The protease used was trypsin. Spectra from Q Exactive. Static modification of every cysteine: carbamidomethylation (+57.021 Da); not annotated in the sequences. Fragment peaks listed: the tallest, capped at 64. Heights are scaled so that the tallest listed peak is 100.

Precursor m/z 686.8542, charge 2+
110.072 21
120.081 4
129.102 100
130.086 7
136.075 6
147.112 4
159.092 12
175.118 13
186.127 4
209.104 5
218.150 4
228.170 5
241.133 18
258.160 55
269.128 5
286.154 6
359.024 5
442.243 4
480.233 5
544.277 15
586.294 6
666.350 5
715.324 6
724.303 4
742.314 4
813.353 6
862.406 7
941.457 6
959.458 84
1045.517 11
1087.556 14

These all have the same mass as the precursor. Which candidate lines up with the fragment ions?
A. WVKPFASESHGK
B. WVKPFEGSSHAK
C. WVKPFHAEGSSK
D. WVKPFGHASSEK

Best fit: B
Matched b and y ions: 8 for A, 10 for B, 8 for C and 8 for D.

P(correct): 99%
Identified fragments:
y1+	147.11
y2+	218.15
y4+	442.24
y6+	586.29
y8+	862.41
y9+	959.46
y9++	480.23
y10+	1087.56
y10++	544.28
b2+	286.15
y1-H2O+	129.10
y1-NH3+	130.09
y9-H2O+	941.46
a2+	258.16
int HA	209.10
int VK	228.17
immonium H	110.07
immonium F	120.08
immonium W	159.09